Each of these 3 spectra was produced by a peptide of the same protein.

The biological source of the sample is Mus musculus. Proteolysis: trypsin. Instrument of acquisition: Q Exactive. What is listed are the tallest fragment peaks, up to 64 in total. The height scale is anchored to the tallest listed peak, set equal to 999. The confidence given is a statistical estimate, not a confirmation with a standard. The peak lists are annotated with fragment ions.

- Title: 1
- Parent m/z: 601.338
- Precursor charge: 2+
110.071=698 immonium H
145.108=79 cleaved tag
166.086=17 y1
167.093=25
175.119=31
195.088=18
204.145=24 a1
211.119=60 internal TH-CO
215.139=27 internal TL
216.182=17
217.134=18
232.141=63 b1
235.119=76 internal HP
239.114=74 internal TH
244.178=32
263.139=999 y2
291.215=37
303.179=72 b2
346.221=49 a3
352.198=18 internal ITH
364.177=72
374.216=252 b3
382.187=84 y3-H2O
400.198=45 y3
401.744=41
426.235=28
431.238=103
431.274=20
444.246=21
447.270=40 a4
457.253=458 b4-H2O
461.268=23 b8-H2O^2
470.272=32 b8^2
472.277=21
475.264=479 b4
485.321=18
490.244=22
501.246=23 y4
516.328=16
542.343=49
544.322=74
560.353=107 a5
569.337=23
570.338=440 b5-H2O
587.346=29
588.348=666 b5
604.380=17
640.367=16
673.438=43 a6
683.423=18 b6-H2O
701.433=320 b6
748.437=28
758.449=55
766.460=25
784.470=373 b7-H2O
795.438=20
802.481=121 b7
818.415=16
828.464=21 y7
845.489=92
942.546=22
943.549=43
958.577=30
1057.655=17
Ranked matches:
1) [iTRAQ4plex]-SAATLITHPF	99%

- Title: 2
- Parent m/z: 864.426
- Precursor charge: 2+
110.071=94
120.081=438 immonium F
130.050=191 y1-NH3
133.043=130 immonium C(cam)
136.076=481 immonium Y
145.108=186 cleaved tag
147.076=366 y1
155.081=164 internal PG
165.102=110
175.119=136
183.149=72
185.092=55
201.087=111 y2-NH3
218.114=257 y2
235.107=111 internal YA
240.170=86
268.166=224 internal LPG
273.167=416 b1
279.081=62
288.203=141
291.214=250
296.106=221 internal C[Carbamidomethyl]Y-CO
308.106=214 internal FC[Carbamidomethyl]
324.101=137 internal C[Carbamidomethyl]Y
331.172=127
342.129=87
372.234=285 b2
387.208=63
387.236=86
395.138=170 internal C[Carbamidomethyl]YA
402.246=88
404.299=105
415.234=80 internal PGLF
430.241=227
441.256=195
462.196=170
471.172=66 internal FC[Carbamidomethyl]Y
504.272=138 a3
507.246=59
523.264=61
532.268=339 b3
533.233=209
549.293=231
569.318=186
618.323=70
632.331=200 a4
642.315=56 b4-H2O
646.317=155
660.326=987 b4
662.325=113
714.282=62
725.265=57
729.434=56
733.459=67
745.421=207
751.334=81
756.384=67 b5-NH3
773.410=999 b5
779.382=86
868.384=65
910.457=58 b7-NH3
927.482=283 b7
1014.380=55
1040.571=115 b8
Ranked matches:
1) [iTRAQ4plex]-QVC[Carbamidomethyl]QLPGLFC[Carbamidomethyl]YAQ	99%

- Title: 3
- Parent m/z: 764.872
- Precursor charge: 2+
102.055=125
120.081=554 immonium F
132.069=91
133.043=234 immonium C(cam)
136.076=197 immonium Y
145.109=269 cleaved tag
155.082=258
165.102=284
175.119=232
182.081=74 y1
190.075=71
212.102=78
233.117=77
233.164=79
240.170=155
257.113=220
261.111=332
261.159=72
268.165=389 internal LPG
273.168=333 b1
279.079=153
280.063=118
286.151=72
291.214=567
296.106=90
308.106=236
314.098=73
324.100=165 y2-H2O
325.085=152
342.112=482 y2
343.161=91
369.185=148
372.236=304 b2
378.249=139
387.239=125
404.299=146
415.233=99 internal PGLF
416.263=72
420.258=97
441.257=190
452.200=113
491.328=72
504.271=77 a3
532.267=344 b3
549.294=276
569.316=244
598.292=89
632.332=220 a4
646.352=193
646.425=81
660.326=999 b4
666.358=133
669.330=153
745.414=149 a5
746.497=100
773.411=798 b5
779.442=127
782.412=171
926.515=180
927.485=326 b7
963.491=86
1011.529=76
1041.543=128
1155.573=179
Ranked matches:
1) [iTRAQ4plex]-QVC[Carbamidomethyl]QLPGLFC[Carbamidomethyl]Y	99%

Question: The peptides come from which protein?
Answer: Mitochondrial carrier homolog 2 (Mtch2, Q791V5).

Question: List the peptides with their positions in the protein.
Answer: QVCQLPGLFCY (47-57), QVCQLPGLFCYAQ (47-59), SAATLITHPF (132-141).

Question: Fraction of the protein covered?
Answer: In residues: 23 of 303, or 8%.